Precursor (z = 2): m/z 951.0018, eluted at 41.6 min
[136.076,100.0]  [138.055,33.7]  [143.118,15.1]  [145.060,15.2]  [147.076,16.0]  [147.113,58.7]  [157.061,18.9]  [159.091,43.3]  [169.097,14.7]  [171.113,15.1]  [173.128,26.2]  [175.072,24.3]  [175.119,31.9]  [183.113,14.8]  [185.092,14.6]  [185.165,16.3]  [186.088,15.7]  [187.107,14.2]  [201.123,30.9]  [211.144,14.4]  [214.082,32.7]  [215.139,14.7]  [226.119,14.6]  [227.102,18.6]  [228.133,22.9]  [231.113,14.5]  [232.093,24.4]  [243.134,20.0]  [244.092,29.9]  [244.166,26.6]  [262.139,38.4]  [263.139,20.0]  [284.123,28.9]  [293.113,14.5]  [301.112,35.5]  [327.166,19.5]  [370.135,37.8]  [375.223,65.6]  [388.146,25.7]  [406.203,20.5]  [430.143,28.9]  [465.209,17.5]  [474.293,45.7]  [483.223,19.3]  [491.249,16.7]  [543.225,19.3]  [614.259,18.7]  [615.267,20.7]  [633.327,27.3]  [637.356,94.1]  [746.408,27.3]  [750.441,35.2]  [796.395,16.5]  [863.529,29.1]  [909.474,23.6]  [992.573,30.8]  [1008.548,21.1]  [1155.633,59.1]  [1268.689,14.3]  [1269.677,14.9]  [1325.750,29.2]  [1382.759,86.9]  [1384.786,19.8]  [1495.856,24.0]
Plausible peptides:
1) SSSGSLGGLYELIYVLDK, 99%
Molecular formula: C86H137N19O29
Calculated mass: 1899.9830 Da
Backbone bonds with an ion: 13 of 17
Source protein: Complement component C9 (C9, P02748)
Protein positions: 347-364
Protein's organism: Homo sapiens
Order taken from the database: S3-S5, G8-L9
Fragment ions:
[136.076,100.0] [imm. Y]  [138.055,33.7] [none]  [143.118,15.1] [int(LG-CO)]  [145.060,15.2] [int(SG)]  [147.076,16.0] [a2]  [147.113,58.7] [y1]  [157.061,18.9] [b2-H2O]  [159.091,43.3] [none]  [169.097,14.7] [none]  [171.113,15.1] [int(LG)]  [173.128,26.2] [int(SL-CO)]  [175.072,24.3] [b2]  [175.119,31.9] [none]  [183.113,14.8] [int(SL-H2O)]  [185.092,14.6] [none]  [185.165,16.3] [none]  [186.088,15.7] [none]  [187.107,14.2] [none]  [201.123,30.9] [int(SL)]  [211.144,14.4] [none]  [214.082,32.7] [int(SSG-H2O)]  [215.139,14.7] [int(EL-CO)]  [226.119,14.6] [none]  [227.102,18.6] [none]  [228.133,22.9] [int(LGG)]  [231.113,14.5] [none]  [232.093,24.4] [int(SSG)]  [243.134,20.0] [int(EL)]  [244.092,29.9] [b3-H2O]  [244.166,26.6] [none]  [262.139,38.4] [y2]  [263.139,20.0] [int(YV)]  [284.123,28.9] [none]  [293.113,14.5] [int(YE)]  [301.112,35.5] [b4-H2O]  [327.166,19.5] [none]  [370.135,37.8] [none]  [375.223,65.6] [y3]  [388.146,25.7] [b5-H2O]  [406.203,20.5] [none]  [430.143,28.9] [none]  [465.209,17.5] [none]  [474.293,45.7] [y4]  [483.223,19.3] [none]  [491.249,16.7] [int(YVLD)]  [543.225,19.3] [none]  [614.259,18.7] [none]  [615.267,20.7] [b8-H2O]  [633.327,27.3] [none]  [637.356,94.1] [y5]  [746.408,27.3] [none]  [750.441,35.2] [y6]  [796.395,16.5] [none]  [863.529,29.1] [y7]  [909.474,23.6] [none]  [992.573,30.8] [y8]  [1008.548,21.1] [none]  [1155.633,59.1] [y9]  [1268.689,14.3] [none]  [1269.677,14.9] [none]  [1325.750,29.2] [y11]  [1382.759,86.9] [y12]  [1384.786,19.8] [none]  [1495.856,24.0] [y13]

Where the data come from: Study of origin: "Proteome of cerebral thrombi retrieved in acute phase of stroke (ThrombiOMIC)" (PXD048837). Taxon: Homo sapiens. Sample conditions: material: cerebral thrombus; clinical group: acute ischemic stroke with large vessel occlusion; treatment: mechanical thrombectomy; extract: gel portion 130-40 kDa, in-gel tryptic digest. The proteins were cleaved with trypsin. Instrument: Q Exactive, HCD.